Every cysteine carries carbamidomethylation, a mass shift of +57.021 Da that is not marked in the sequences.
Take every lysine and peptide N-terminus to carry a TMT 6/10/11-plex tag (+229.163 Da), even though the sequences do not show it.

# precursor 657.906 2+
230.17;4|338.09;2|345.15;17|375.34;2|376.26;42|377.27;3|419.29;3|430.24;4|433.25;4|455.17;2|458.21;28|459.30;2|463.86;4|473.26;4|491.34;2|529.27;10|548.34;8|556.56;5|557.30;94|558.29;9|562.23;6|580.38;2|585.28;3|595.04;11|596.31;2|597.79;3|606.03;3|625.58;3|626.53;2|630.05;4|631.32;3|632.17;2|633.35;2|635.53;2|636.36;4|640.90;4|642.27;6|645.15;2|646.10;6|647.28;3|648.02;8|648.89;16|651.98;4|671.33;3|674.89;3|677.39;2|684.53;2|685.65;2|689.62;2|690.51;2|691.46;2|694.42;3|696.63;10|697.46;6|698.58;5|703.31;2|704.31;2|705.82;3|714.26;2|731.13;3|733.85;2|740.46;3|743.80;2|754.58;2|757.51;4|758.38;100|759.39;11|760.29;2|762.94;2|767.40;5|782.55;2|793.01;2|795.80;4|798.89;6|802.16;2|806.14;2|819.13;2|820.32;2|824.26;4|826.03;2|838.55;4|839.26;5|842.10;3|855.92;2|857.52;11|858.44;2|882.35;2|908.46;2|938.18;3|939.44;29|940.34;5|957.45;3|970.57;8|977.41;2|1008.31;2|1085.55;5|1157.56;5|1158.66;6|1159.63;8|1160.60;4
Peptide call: DLVPLGDK
Assignment confidence: 99%
PTMs: only the fixed ones; Calculated mass: 1313.7960 Da; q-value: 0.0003; Protein's organism: Homo sapiens; Measured neutral mass: 1313.797 Da; Order taken from the database: P4-L5
Peak labels: 345.15 b1, 376.26 y1, 377.27 y1 isotope, 430.24 a2, 458.21 b2, 459.30 b2 isotope, 473.26 y2-H2O, 491.34 y2, 529.27 a3, 548.34 y3, 557.30 b3, 558.29 b3 isotope, 636.36 b4-H2O, 648.89 precursor-H2O^2, 740.46 y5-H2O, 758.38 y5, 759.39 y5 isotope, 767.40 b5, 857.52 y6, 858.44 y6 isotope, 939.44 b7, 940.34 b7 isotope, 970.57 y7

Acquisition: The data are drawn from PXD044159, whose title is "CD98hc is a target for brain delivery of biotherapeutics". The sample is from Homo sapiens. Protease: trypsin. These are CID spectra acquired on Orbitrap Fusion. Fragment tolerance: 0.5 m/z.